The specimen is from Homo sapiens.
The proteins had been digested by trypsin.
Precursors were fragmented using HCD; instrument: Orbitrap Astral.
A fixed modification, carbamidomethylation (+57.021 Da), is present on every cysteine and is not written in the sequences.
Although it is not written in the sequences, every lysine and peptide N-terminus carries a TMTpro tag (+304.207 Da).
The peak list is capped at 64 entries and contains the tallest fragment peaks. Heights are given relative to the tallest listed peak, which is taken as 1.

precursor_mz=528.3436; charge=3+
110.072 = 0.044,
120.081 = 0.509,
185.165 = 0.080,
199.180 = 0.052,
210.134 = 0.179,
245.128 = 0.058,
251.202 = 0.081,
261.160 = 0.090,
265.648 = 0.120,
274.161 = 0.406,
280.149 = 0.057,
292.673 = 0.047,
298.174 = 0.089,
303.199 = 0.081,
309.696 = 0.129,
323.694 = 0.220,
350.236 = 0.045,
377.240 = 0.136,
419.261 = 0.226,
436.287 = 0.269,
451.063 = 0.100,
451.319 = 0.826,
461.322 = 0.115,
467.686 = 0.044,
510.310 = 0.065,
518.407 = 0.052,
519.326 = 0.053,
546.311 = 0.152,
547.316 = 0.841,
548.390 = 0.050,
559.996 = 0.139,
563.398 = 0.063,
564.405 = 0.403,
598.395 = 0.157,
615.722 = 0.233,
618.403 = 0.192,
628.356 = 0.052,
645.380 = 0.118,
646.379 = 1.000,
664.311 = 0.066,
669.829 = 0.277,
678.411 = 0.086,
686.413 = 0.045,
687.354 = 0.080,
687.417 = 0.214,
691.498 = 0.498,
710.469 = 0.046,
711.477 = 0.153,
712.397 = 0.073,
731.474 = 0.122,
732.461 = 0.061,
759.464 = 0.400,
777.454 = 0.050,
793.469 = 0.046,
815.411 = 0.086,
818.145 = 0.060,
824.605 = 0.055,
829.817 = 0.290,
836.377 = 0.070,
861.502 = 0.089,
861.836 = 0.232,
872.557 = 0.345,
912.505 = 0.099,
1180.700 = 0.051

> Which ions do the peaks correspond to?
451.319 = y1 +K; 564.405 = y2 +L; 711.477 = y3 +F; 419.261 = b1 +N; 547.316 = b2 +Q; 646.379 = b3 +V; 759.464 = b4 +L; 872.557 = b5 +L; 519.326 = a2; 731.474 = a4; 261.160 = LF internal; 120.081 = F immonium

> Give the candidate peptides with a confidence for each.
NQVLLFLK
Certainty: near certain, 99%

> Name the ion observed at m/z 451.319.
m/z 451.319 is identified as y1, representing the last residue (K), charge 1+.

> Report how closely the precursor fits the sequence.
Theoretical m/z 528.3441; mass error -0.9 ppm.

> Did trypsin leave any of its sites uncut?
No missed cleavages.

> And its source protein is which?
Mitoguardin 1 (MIGA1, Q8NAN2), residues 561 to 568.